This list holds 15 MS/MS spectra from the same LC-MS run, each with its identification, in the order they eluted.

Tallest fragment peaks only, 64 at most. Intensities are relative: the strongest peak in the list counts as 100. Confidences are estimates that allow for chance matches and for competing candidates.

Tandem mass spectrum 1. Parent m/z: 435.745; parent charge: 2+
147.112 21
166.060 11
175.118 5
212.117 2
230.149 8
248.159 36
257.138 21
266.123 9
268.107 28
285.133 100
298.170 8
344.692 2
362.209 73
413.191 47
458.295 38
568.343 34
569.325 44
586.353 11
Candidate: FHQPITK - 99%
Explained intensity: 89% | Residues whose order the peaks leave open: P4-I5
Ion assignments: 147.112 (y1+); 248.159 (y2+); 458.295 (y4+); 586.353 (y5+); 362.209 (y6++); 285.133 (b2+); 413.191 (b3+); 230.149 (y2-H2O+); 568.343 (y5-H2O+); 569.325 (y5-NH3+); 257.138 (a2+); 266.123 (int. HQ)

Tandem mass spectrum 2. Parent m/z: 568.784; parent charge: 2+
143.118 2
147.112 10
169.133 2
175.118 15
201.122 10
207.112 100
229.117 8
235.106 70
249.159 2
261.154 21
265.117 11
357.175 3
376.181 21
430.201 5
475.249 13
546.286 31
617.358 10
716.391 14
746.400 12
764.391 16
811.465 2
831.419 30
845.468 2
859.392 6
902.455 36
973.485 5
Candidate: YAADGIAVDNK - 99%
Explained intensity: 77% | Residues whose order the peaks leave open: G5-I6
Ion assignments: 147.112 (y1+); 261.154 (y2+); 376.181 (y3+); 475.249 (y4+); 546.286 (y5+); 716.391 (y7+); 831.419 (y8+); 902.455 (y9+); 973.485 (y10+); 235.106 (b2+); 207.112 (a2+); 357.175 (int. ADGI)

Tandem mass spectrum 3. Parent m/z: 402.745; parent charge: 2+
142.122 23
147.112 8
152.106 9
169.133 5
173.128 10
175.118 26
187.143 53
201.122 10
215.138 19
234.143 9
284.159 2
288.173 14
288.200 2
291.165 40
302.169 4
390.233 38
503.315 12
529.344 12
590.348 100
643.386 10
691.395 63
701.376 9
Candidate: LTSLVGSK - 99%
Explained intensity: 77% | Residues whose order the peaks leave open: none
Ion assignments: 147.112 (y1+); 234.143 (y2+); 291.165 (y3+); 390.233 (y4+); 503.315 (y5+); 590.348 (y6+); 691.395 (y7+); 215.138 (b2+); 302.169 (b3+); 284.159 (b3-H2O+); 187.143 (a2+); 173.128 (int. SL-CO); 201.122 (int. SL)

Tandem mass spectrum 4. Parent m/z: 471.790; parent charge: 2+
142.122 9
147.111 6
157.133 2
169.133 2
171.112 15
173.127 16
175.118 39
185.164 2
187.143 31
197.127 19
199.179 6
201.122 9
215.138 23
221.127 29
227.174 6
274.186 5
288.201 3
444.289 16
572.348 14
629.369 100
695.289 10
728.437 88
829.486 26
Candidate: LTVGQAVVR - 99%
Explained intensity: 84% | Residues whose order the peaks leave open: A6-V7
Ion assignments: 175.118 (y1+); 274.186 (y2+); 444.289 (y4+); 572.348 (y5+); 629.369 (y6+); 728.437 (y7+); 829.486 (y8+); 215.138 (b2+); 197.127 (b2-H2O+); 187.143 (a2+); 171.112 (int. AV); 173.127 (int. TV-CO); 201.122 (int. TV)

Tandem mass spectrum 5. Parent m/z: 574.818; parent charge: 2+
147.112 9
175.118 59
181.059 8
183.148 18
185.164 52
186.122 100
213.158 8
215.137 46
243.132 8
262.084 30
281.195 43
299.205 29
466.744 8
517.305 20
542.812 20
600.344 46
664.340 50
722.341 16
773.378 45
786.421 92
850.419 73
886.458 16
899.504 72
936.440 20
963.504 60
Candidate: GKLWM[+15.9949]LQTR - 99%
Explained intensity: 70% | Residues whose order the peaks leave open: G1-K2, L6-T8
Ion assignments: 175.118 (y1+); 517.305 (y4+); 664.340 (y5+); 850.419 (y6+); 963.504 (y7+); 186.122 (b2+); 299.205 (b3+); 600.344 (y5-CH4SO+); 786.421 (y6-CH4SO+); 899.504 (y7-CH4SO+); 281.195 (b3-H2O+); 542.812 (p-CH4SO++)

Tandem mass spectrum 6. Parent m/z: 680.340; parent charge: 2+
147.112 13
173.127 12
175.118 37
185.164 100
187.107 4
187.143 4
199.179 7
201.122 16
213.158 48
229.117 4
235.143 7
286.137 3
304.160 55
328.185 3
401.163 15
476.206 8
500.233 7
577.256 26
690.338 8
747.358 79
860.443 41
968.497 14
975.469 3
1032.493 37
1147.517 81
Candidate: VLDGDLGLTGDER - 99%
Explained intensity: 91% | Residues whose order the peaks leave open: V1-L2, G10-D11
Ion assignments: 175.118 (y1+); 304.160 (y2+); 476.206 (y4+); 577.256 (y5+); 690.338 (y6+); 747.358 (y7+); 860.443 (y8+); 975.469 (y9+); 1032.493 (y10+); 1147.517 (y11+); 213.158 (b2+); 328.185 (b3+); 500.233 (b5+); 185.164 (a2+); 201.122 (int. LD-CO); 229.117 (int. LD); 286.137 (int. LDG); 401.163 (int. LDGD)

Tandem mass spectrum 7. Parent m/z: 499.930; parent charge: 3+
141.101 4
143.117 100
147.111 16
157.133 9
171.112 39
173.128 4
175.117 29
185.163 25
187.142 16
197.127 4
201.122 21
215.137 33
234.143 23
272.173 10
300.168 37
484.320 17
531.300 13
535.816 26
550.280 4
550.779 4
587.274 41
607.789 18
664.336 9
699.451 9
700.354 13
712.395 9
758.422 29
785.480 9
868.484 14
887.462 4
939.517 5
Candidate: AVLDC[+57.0215]AGVHDILSK - 99%
Explained intensity: 41% | Residues whose order the peaks leave open: A1-V2, G7-V8, H9-L12
Ion assignments: 147.111 (y1+); 234.143 (y2+); 712.395 (y6+); 868.484 (y8+); 939.517 (y9+); 550.280 (y10++); 607.789 (y11++); 664.336 (y12++); 171.112 (b2+); 143.117 (a2+); 550.779 (y10++ iso1)

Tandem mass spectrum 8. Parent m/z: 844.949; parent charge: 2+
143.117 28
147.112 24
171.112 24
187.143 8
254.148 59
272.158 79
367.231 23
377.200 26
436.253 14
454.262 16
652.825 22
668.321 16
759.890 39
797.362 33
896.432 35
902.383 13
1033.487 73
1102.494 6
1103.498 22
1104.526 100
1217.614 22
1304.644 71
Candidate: GITISIAHVEYQTEK - 99%
Explained intensity: 92% | Residues whose order the peaks leave open: G1-I2, Y11-Q12, T13-E14
Ion assignments: 147.112 (y1+); 377.200 (y3+); 668.321 (y5+); 797.362 (y6+); 896.432 (y7+); 1033.487 (y8+); 1104.526 (y9+); 1217.614 (y10+); 1304.644 (y11+); 652.825 (y11++); 759.890 (y13++); 171.112 (b2+); 272.158 (b3+); 254.148 (b3-H2O+); 367.231 (b4-H2O+); 454.262 (b5-H2O+); 143.117 (a2+)

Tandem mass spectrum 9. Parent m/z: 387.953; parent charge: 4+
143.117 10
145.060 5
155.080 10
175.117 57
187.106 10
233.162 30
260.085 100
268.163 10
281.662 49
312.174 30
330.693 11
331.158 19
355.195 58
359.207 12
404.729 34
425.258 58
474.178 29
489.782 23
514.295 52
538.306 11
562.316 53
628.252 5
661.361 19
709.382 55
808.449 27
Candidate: SGDVDPGIVFHLHR - 99%
Explained intensity: 87% | Residues whose order the peaks leave open: S1-G2, V4-D5
Ion assignments: 175.117 (y1+); 312.174 (y2+); 425.258 (y3+); 562.316 (y4+); 281.662 (y4++); 709.382 (y5+); 355.195 (y5++); 808.449 (y6+); 404.729 (y6++); 489.782 (y8++); 538.306 (y9++); 359.207 (y9+++); 145.060 (b2+); 260.085 (b3+); 474.178 (b5+); 628.252 (b7+); 155.080 (int. PG); 268.163 (int. PGI); 514.295 (int. PGIVF)

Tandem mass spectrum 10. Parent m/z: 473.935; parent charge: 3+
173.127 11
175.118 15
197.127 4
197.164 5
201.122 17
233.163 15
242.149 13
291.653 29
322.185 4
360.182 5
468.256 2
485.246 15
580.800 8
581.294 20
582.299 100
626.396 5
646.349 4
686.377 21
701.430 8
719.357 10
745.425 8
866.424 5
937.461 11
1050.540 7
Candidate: KIQLAFHPYFR - 99%
Explained intensity: 77% | Residues whose order the peaks leave open: I2-Q3
Ion assignments: 175.118 (y1+); 322.185 (y2+); 485.246 (y3+); 582.299 (y4+); 291.653 (y4++); 719.357 (y5+); 360.182 (y5++); 866.424 (y6+); 937.461 (y7+); 1050.540 (y8+); 646.349 (y10++); 701.430 (b6+); 581.294 (y9-NH3++); 233.163 (b4-H2O++); 468.256 (p-NH3+++); 242.149 (int. IQ)

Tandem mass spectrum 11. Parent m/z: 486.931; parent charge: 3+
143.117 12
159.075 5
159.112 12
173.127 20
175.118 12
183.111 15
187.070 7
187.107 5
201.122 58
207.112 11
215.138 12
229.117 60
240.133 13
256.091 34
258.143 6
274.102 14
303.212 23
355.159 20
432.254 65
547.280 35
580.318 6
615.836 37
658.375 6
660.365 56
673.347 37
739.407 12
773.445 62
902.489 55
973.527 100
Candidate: IDASVAELLDERK - 99%
Explained intensity: 85% | Residues whose order the peaks leave open: S4-V5, R12-K13
Ion assignments: 303.212 (y2+); 432.254 (y3+); 547.280 (y4+); 660.365 (y5+); 773.445 (y6+); 902.489 (y7+); 973.527 (y8+); 580.318 (y10++); 615.836 (y11++); 673.347 (y12++); 229.117 (b2+); 201.122 (a2+); 159.075 (int. AS); 159.112 (int. SV-CO); 187.070 (int. DA); 187.107 (int. SV); 240.133 (int. ASV-H2O); 256.091 (int. DAS-H2O); 258.143 (int. ASV); 274.102 (int. DAS)

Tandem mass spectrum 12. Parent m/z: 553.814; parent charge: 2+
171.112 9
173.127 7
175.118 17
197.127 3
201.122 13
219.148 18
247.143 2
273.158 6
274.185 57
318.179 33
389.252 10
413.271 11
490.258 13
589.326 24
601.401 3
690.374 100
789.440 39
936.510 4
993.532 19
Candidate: LGFVTVTDVR - 99%
Explained intensity: 91% | Residues whose order the peaks leave open: T7-D8
Ion assignments: 175.118 (y1+); 274.185 (y2+); 490.258 (y4+); 589.326 (y5+); 690.374 (y6+); 789.440 (y7+); 936.510 (y8+); 993.532 (y9+); 171.112 (b2+); 318.179 (b3+); 173.127 (int. VT-CO); 201.122 (int. VT); 219.148 (int. FV-CO); 247.143 (int. FV)

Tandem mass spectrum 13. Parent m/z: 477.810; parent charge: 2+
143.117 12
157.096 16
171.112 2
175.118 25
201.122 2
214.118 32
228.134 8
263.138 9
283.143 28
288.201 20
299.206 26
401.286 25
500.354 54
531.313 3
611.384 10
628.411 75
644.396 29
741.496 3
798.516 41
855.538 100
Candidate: VGGLQVILR - 99%
Explained intensity: 81% | Residues whose order the peaks leave open: none
Ion assignments: 175.118 (y1+); 288.201 (y2+); 401.286 (y3+); 500.354 (y4+); 628.411 (y5+); 741.496 (y6+); 798.516 (y7+); 855.538 (y8+); 157.096 (b2+); 214.118 (b3+); 611.384 (y5-NH3+); 143.117 (int. GL-CO); 171.112 (int. GL); 228.134 (int. QV)

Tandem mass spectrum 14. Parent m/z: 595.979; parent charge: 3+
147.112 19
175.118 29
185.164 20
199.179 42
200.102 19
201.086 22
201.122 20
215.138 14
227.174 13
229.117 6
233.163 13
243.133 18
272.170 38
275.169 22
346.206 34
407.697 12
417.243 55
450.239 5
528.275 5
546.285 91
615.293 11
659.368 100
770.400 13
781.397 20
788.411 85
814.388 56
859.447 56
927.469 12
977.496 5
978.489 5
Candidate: AQKLEEDLAELEAAGAK - 99%
Explained intensity: 77% | Residues whose order the peaks leave open: A1-Q2, K3-D7, G15-A16
Ion assignments: 147.112 (y1+); 275.169 (y3+); 346.206 (y4+); 417.243 (y5+); 546.285 (y6+); 659.368 (y7+); 788.411 (y8+); 859.447 (y9+); 200.102 (b2+); 814.388 (b7+); 407.697 (b7++); 927.469 (b8+); 201.122 (y2-NH3+); 528.275 (y6-H2O+); 770.400 (y8-H2O+); 201.086 (int. AE); 215.138 (int. LE-CO); 229.117 (int. DL); 243.133 (int. LE)

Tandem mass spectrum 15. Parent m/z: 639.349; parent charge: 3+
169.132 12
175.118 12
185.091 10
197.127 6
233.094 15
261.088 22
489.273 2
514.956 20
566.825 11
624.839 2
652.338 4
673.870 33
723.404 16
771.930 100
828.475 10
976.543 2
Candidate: EMLPVVDRPSIEYIVR - 90%
Explained intensity: 97% | Residues whose order the peaks leave open: E1-M2, V6-D7, P9-V15
Ion assignments: 175.118 (y1+); 976.543 (y8+); 566.825 (y9++); 673.870 (y11++); 723.404 (y12++); 771.930 (y13++); 514.956 (y13+++); 828.475 (y14++); 261.088 (b2+); 233.094 (a2+); 169.132 (int. PV-CO); 185.091 (int. PS); 197.127 (int. PV)

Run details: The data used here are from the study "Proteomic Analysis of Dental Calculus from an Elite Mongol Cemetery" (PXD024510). Sample details: organism: Homo sapiens; material: dental calculus (archaeological); extract: SP3 protein extraction, trypsin digest. The sample was digested using trypsin. Acquisition instrument: Q Exactive.